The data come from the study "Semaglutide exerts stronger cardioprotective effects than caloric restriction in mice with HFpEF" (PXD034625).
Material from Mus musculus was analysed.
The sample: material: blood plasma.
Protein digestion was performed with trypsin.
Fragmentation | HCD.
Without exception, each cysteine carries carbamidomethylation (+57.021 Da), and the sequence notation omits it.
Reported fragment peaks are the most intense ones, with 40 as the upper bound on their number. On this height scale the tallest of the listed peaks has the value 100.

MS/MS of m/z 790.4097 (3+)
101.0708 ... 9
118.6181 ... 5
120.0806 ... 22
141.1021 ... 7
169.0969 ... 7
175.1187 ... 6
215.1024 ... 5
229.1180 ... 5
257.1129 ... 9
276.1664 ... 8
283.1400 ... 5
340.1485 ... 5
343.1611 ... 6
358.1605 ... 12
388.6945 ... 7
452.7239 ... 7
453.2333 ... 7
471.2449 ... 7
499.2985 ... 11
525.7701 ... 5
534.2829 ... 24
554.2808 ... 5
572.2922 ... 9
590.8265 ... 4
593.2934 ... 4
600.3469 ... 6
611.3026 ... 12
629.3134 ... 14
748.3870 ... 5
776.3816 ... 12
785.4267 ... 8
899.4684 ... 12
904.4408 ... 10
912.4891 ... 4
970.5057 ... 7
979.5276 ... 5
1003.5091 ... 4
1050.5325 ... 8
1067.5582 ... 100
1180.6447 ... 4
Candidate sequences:
1) [+26.0157]-TETITGFQVDAIPANGQTPVQR: highly likely
Modifications: an acetaldehyde adduct on the N-terminus
Calculated mass: 2368.2023 Da
Precursor error: +2.1 ppm
Share of listed intensity explained: 90%
Bonds covered: 16 of 21
Taxon: Mus musculus
Precursor neutral mass: 2368.207 Da
Peak identities:
101.0708 ... 9 <immonium Q>
118.6181 ... 5 <n/a>
120.0806 ... 22 <immonium F>
141.1021 ... 7 <int(PA-CO)>
169.0969 ... 7 <int(PA)>
175.1187 ... 6 <y1>
215.1024 ... 5 <int(VD)>
229.1180 ... 5 <a2>
257.1129 ... 9 <b2>
276.1664 ... 8 <n/a>
283.1400 ... 5 <int(PAN)>
340.1485 ... 5 <b3-H2O>
343.1611 ... 6 <int(QVD)>
358.1605 ... 12 <b3>
388.6945 ... 7 <n/a>
452.7239 ... 7 <n/a>
453.2333 ... 7 <b4-H2O>
471.2449 ... 7 <b4>
499.2985 ... 11 <y4>
525.7701 ... 5 <y10-NH3++>
534.2829 ... 24 <y10++>
554.2808 ... 5 <b5-H2O>
572.2922 ... 9 <b5>
590.8265 ... 4 <y11++>
593.2934 ... 4 <n/a>
600.3469 ... 6 <y5>
611.3026 ... 12 <b6-H2O>
629.3134 ... 14 <b6>
748.3870 ... 5 <a7>
776.3816 ... 12 <b7>
785.4267 ... 8 <y7>
899.4684 ... 12 <y8>
904.4408 ... 10 <b8>
912.4891 ... 4 <n/a>
970.5057 ... 7 <y9>
979.5276 ... 5 <n/a>
1003.5091 ... 4 <b9>
1050.5325 ... 8 <y10-NH3>
1067.5582 ... 100 <y10>
1180.6447 ... 4 <y11>